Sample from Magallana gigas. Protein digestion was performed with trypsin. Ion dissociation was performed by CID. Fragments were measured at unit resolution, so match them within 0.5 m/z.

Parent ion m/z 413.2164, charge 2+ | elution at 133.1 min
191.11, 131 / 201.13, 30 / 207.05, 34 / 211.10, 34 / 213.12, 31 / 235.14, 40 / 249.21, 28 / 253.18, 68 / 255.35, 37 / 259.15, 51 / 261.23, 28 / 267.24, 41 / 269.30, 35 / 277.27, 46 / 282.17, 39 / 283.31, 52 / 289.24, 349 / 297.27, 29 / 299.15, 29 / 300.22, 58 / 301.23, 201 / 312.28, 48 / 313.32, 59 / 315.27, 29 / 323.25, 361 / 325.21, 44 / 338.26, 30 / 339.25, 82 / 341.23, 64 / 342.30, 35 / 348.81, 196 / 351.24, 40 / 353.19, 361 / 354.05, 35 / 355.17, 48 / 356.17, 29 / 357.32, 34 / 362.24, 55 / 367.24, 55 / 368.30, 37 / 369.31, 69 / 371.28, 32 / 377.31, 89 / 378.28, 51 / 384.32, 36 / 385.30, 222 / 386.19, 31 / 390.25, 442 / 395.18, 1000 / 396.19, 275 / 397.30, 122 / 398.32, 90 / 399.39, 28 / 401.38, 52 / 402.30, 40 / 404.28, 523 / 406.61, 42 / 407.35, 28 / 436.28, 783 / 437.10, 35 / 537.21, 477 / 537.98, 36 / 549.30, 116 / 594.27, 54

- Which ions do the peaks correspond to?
  - y3 +GGR, 289.24
- y4 +F, 436.28
- y5 +L, 549.30
- y6^2+ +F, 348.81
- b3 +(+42.01)-SFL, 390.25
- b4 +F, 537.21
- b5 +G, 594.27
- b2-18, 259.15
- a2, 249.21
- a3, 362.24
- p-18^2+, 404.28
- y4 iso1, 437.10

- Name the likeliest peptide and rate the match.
  (+42.01)-SFLFGGR (prob. 95%)

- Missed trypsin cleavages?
  Zero missed sites.

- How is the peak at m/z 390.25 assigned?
  At m/z 390.25 the ion is b3, which denotes the first 3 residues (SFL), charge 1+.

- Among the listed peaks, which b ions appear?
  b3, b4 and b5.